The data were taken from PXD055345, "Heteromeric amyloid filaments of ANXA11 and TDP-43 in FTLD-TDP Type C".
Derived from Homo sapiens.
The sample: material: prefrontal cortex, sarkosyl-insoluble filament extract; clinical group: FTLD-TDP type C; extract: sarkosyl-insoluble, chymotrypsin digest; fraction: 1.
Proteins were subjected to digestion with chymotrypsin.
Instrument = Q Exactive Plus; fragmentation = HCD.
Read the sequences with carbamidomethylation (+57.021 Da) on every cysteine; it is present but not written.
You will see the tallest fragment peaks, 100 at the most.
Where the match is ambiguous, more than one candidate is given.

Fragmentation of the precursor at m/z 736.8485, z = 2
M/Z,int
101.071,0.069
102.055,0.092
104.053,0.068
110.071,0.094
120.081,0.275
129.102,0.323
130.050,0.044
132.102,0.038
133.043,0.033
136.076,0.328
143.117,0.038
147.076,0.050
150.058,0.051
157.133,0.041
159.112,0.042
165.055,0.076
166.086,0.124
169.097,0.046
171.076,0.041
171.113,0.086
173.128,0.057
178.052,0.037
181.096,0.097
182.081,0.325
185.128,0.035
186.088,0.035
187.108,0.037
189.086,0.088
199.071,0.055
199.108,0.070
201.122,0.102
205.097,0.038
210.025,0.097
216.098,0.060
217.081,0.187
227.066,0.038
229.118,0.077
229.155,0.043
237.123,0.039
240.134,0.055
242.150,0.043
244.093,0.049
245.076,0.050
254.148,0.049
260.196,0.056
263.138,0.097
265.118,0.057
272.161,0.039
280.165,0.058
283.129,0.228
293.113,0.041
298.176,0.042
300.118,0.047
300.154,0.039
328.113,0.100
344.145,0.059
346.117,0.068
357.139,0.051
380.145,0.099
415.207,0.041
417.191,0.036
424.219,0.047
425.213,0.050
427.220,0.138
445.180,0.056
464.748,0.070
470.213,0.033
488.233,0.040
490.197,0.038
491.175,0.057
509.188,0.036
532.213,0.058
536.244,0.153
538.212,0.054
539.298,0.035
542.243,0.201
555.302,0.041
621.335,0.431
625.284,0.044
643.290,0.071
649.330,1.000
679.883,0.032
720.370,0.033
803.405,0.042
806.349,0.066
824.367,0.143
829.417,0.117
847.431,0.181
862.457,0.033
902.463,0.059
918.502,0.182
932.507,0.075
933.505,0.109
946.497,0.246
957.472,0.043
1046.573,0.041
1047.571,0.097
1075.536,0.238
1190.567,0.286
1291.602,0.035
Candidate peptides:
1. RESYIPTVEDTY [99%]
PTMs: none
Formula: C65H97N15O24
Error: -0.4 ppm
Cleavages seen: 7 of 11
Source protein: GTP-binding protein Di-Ras2 (DIRAS2, Q96HU8)
Location: 33-44
Precursor neutral mass: 1471.682 Da
Order not shown by the fragments: R1-Y4, P6-T7
Peaks accounted for:
  649.330 b_5
  621.335 a_5
  136.076 immonium Y
  182.081 y_1
  1190.567 b_10
  946.497 b_8
  1075.536 b_9
  283.129 y_2
  542.243 internal-PTVED
  918.502 a_8
  847.431 b_7
  536.244 b_4
  824.367 y_7
  427.220 internal-PTVE
  829.417 b_7-H2O
  380.145 y_3-H2O
  102.055 immonium E
  643.290 internal-PTVEDT
  464.748 b_8-H2O^2
  806.349 y_7-H2O
  344.145 internal-VED
  280.165 internal-PTV-H2O
  265.118 y_2-H2O
  424.219 b_7^2
  298.176 internal-PTV
  509.188 y_4-H2O